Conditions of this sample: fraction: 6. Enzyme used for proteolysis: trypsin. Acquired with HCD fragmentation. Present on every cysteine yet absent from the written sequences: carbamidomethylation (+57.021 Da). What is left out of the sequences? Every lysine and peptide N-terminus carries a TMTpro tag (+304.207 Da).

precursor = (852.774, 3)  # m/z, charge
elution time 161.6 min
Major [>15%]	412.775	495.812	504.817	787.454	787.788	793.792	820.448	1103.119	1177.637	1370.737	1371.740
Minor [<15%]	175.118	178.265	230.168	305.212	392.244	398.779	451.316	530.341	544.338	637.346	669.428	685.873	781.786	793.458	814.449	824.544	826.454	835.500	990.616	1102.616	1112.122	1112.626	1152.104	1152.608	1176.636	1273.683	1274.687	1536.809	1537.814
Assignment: SKPS(ph)PPPSEFLLS(ph)VFR
Assignment confidence: uncertain
Not ruled out: SKPS(ph)PPPS(ph)EFLLSVFR - outside chance
The peaks do not settle the modification site.
Precursor neutral mass: 2555.300 Da
Assigned peaks, assuming the first:
y1: 175.12
whole tag: 305.21
b1: 392.24
b2++: 412.78
b4-H3PO4++: 495.81
b5-H3PO4++: 544.34
y11-H3PO4++: 637.35
y12-H3PO4++: 685.87
b2: 824.54
b4-H3PO4: 990.62
y10-H3PO4: 1176.64
y11-H3PO4: 1273.68
y11-H3PO4 isotope: 1274.69
y12-H3PO4: 1370.74